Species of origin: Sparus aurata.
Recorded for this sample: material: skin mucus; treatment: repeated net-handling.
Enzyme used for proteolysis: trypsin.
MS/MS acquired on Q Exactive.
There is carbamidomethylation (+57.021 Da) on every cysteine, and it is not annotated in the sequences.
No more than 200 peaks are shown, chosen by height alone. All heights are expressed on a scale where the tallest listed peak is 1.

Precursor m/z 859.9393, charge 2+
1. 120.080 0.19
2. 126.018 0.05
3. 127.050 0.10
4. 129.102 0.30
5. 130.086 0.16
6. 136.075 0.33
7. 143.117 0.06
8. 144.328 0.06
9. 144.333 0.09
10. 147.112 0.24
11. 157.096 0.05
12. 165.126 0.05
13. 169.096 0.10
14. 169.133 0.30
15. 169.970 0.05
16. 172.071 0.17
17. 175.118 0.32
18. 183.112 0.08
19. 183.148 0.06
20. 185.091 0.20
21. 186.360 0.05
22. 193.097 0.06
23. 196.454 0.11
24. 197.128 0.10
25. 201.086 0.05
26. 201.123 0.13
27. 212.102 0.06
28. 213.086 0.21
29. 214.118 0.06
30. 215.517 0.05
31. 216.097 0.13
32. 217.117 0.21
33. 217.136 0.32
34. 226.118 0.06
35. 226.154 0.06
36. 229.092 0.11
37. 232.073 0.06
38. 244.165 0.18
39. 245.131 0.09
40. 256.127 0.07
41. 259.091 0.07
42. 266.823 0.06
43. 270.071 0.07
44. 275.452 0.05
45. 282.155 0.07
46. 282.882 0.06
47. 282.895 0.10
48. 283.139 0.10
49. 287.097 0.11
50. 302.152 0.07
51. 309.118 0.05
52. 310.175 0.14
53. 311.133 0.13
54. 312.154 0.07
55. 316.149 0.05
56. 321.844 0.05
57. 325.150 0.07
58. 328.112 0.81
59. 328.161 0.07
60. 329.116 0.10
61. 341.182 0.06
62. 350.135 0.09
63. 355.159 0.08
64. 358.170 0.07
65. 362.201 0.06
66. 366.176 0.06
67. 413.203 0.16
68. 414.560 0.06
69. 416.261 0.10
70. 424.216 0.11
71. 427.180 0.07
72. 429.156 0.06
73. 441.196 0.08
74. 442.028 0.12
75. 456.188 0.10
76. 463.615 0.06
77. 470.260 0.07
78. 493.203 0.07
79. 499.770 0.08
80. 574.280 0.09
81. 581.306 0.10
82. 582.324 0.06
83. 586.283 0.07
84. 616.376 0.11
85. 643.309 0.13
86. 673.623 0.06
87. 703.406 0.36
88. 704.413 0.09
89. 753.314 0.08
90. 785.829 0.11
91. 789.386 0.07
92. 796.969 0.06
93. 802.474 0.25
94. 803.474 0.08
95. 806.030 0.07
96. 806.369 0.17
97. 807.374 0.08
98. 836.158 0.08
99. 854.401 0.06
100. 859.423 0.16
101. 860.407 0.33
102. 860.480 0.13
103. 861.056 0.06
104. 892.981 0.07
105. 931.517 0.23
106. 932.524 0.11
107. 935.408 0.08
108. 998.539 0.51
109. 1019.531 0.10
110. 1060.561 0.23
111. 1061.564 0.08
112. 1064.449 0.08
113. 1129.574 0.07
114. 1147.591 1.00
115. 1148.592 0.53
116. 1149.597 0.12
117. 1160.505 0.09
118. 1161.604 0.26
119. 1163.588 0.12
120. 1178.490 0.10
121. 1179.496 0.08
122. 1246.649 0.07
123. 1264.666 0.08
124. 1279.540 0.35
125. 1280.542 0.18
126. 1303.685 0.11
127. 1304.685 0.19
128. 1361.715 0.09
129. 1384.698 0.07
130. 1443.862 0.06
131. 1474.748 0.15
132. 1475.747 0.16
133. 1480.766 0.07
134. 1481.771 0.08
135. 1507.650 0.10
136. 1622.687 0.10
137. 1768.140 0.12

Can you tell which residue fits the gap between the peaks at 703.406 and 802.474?
Peak-to-peak difference 99.068; matches valine (V), residue mass 99.068.

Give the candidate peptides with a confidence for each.
LMGNGVSEEVSTVQIR (near certain, 99%)

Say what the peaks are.
  175.118 y1+
  217.136 a2+
  229.092 internal GNG
  245.131 b2+
  302.152 b3+
  316.149 internal VSE
  328.161 internal GNGV
  358.170 internal NGVS
  416.261 y3+
  456.188 b5-NH3+
  616.376 y5+
  703.406 y6+
  704.413 y6+ iso1
  802.474 y7+
  803.474 y7+ iso1
  931.517 y8+
  932.524 y8+ iso1
  1060.561 y9+
  1061.564 y9+ iso1
  1129.574 y10-H2O+
  1147.591 y10+
  1148.592 y10+ iso1
  1149.597 y10+ iso2
  1246.649 y11+
  1303.685 y12+
  1474.748 y14+
  1475.747 y14+ iso1

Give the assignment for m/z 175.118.
m/z 175.118 represents y1+, namely the last residue (R), charge 1+.